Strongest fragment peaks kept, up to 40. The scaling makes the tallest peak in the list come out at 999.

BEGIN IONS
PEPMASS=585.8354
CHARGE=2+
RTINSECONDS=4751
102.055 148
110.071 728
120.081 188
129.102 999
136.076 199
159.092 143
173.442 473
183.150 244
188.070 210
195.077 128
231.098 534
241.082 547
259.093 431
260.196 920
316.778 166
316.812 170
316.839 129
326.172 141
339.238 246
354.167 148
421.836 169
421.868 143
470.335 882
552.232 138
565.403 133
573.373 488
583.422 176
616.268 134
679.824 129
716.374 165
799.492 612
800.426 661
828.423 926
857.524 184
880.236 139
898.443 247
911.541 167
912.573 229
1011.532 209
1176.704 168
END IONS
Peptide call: EEITDLPIKL
Chance of being right: 0.99
Modified residues: none
Calculated monoisotopic mass: 1169.6544 Da
Precursor error: +1.6 ppm
Share of listed intensity explained: 39%
Bond coverage: 5 of 9
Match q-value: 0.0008
Protein's organism: Homo sapiens
Measured neutral mass: 1169.656 Da
Assignments:
  102.06 a(1)
  231.10 a(2)
  241.08 b(2)-H2O
  259.09 b(2)
  260.20 y(2)
  326.17 DLP internal
  339.24 PIK internal
  354.17 b(3)-H2O
  470.34 y(4)
  583.42 y(5)
  799.49 y(7)
  912.57 y(8)

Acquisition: Sample from Homo sapiens. These peptides were analyzed without prior protease digestion. The instrument used was Orbitrap Fusion.